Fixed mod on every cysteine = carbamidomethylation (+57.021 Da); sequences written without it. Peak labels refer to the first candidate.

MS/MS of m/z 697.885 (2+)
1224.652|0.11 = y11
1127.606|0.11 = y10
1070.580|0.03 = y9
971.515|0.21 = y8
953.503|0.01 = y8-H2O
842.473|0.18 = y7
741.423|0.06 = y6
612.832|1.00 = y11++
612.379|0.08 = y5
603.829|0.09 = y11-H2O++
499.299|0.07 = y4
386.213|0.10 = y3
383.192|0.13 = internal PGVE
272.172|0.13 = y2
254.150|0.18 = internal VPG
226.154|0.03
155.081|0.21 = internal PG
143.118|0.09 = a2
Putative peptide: AVPGVETELLNPR - 0.99
Mods: none
Monoisotopic mass: 1393.7565 Da
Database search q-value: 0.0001
Organism: Pseudomonas putida
Neutral mass: 1393.755 Da
Order not shown by the fragments: A1-V2, P12-R13

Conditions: Species of origin: Pseudomonas putida KT2440. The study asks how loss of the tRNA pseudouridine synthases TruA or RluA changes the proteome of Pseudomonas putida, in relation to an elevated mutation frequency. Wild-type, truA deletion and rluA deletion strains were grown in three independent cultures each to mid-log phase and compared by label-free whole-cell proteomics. Conditions of this sample: strain: PaW85 (KT2440 isogenic); material: whole cells; genotype: truA deletion; medium: M9 glucose + casamino acids; time: mid-log phase. Proteolysis was carried out with trypsin. Measurements were performed with LTQ Orbitrap XL as the instrument.